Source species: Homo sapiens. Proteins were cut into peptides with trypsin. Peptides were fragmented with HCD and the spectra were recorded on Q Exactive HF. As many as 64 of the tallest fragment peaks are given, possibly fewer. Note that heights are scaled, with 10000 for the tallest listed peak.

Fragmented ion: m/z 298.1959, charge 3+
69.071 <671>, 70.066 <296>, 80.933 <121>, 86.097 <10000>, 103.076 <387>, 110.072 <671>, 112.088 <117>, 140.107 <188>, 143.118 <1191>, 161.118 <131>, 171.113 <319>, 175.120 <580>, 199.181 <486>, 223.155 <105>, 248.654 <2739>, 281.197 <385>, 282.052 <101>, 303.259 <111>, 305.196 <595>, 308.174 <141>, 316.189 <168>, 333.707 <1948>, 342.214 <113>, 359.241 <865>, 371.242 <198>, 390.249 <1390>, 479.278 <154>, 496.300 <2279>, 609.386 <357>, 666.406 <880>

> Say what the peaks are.
175.120	y1 +R
359.241	y2 +K(+56.03)
496.300	y3 +H
248.654	y3++
609.386	y4 +I
305.196	y4++
666.406	y5 +G
333.707	y5++
390.249	y6++ +L
342.214	y2-NH3
479.278	y3-NH3
199.181	a2
143.118	int(LG-CO)
171.113	int(LG)
308.174	int(GIH)
86.097	L/I immonium
110.072	H immonium
112.088	R-NH3 immonium

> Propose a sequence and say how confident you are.
ILGIHK(+56.03)R
Probability correct: 90%
Competing matches: none

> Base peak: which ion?
m/z 86.097 represents L/I immonium, namely the immonium ion of leucine or isoleucine.

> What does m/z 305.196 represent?
m/z 305.196: y4++, the last 4 residues (IHKR), charge 2+.

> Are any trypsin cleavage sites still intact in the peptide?
None were missed.